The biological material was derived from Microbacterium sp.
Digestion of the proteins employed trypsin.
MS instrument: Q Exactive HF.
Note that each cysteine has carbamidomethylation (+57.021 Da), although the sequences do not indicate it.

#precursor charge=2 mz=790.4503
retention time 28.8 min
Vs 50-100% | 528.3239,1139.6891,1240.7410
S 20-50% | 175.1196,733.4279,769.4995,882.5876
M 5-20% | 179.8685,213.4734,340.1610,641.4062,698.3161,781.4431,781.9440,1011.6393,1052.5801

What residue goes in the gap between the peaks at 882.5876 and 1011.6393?
Taking the difference yields 129.0517, in agreement with glutamate (E), residue mass 129.0426.

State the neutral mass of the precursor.
First m/z − 1.00728, then × 2: 1578.886 Da.

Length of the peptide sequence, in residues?
Residue count: 15.

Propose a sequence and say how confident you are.
NPQTGAEIKIPAGKR (0.99)

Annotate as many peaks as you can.
175.12  y1
340.16  b3
528.32  y5
641.41  y6
698.32  b7
733.43  y14(2+)
769.50  y7
781.44  p-18(2+)
781.94  p-17(2+)
882.59  y8
1011.64  y9
1052.58  b10
1139.69  y11
1240.74  y12

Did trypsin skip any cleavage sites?
2 skipped, after K9 and K14.